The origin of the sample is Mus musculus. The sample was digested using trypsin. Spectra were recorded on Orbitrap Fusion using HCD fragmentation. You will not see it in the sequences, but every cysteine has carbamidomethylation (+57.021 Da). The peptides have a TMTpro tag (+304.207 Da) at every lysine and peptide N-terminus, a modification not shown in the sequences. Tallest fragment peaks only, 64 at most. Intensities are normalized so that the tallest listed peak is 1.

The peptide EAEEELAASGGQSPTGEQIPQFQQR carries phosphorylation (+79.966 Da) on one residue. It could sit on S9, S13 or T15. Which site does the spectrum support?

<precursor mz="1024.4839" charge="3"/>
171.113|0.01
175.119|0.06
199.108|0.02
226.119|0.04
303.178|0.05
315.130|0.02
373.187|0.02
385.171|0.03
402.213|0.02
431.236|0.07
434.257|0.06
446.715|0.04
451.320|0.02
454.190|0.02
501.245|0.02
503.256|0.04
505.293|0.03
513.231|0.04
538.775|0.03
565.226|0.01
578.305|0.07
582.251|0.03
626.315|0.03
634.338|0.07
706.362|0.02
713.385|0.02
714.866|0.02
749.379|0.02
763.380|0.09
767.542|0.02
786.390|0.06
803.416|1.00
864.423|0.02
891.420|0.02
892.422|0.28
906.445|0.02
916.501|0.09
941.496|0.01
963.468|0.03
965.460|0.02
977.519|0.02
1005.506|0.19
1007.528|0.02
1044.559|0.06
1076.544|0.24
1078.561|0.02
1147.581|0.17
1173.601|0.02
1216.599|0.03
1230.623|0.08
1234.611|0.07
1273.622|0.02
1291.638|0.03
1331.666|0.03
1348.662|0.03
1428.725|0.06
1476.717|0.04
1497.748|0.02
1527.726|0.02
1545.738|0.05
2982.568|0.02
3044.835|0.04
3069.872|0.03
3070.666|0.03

A fit to y12(2+) at 714.866, y11 at 1331.666 and y12 at 1428.725 is obtained with S13 and not with T15. Localization to S13 is in line with b9 at 1234.611, b11 at 1348.662 and b12 at 1476.717; localization to S9 is not. The position is S13, as in EAEEELAASGGQS[Phospho]PTGEQIPQFQQR.

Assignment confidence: very strong, 99%
Peak assignments: 803.416 y6; 892.422 b5; 1076.544 b7; 1005.506 b6; 1147.581 b8; 916.501 y7; 763.380 b4; 1230.623 y10; 431.236 y3; 578.305 y4; 1234.611 b9; 634.338 b3; 1044.559 y8; 1428.725 y12; 434.257 b1; 175.119 y1; 786.390 y6-17; 1545.738 b13-98; 303.178 y2; 226.119 internal-PQ; 513.231 internal-PTGEQ; 1476.717 b12; 505.293 b2; 1348.662 b11; 1216.599 b9-18; 385.171 internal-PTGE; 626.315 internal-PTGEQI; 1291.638 b10; 1331.666 y11; 706.362 y5; 864.423 a5; 1497.748 y13-98; 402.213 y6(2+); 315.130 internal-GEQ; 1173.601 y9; 749.379 y13-98(2+); 373.187 internal-PQF; 1273.622 b10-18; 199.108 internal-PT; 501.245 internal-PQFQ; 714.866 y12(2+); 171.113 internal-PT-28